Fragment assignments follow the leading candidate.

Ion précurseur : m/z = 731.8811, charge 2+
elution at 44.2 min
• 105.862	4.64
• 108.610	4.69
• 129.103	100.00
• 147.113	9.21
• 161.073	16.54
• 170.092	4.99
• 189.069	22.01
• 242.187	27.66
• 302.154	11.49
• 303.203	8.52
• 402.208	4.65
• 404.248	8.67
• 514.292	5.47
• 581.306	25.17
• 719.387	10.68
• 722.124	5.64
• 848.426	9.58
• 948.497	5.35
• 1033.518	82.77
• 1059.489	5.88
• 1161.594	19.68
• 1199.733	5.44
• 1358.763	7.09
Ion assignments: y1 +K at 147.113; y3 +GV at 303.203; y4 +T at 404.248; y7 +SEV at 719.387; y8 +E at 848.426; y10 +GQ at 1033.518; y11 +K at 1161.594; y11(2+) at 581.306; b2 +GM at 189.069; b3 +L at 302.154; y1-H2O at 129.103; a2 at 161.073; LK internal at 242.187
Interpretation: GMLKGQESEVTGVK
Est. probability: 0.99
Also possible: nothing close
Modified residues: none
Elemental formula: C61H107N17O22S
Precursor error: -1.4 ppm
Bonds covered: 8 of 13
Organism: Escherichia coli
Neutral mass: 1461.748 Da
Order not shown by the fragments: G1-M2, G5-Q6, S8-V10, G12-V13

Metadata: Sample from Escherichia coli. Benchmark for protein-based stable isotope probing (Protein-SIP) algorithms. Escherichia coli was grown to near-complete labeling on M9 glucose in which 1% or 10% of the glucose was single-carbon (13C2) or fully labeled (13C1-6) 13C glucose, in triplicate cultures. Labeled cells were then mixed with unlabeled cells at fixed ratios (50% to 99% unlabeled) to test quantification of partial labeling. Sample conditions: strain: K-12; material: cell pellet; medium: M9 minimal medium with glucose. Peptides were produced with trypsin as the protease. The instrument was Q Exactive Plus, and the fragmentation method was HCD.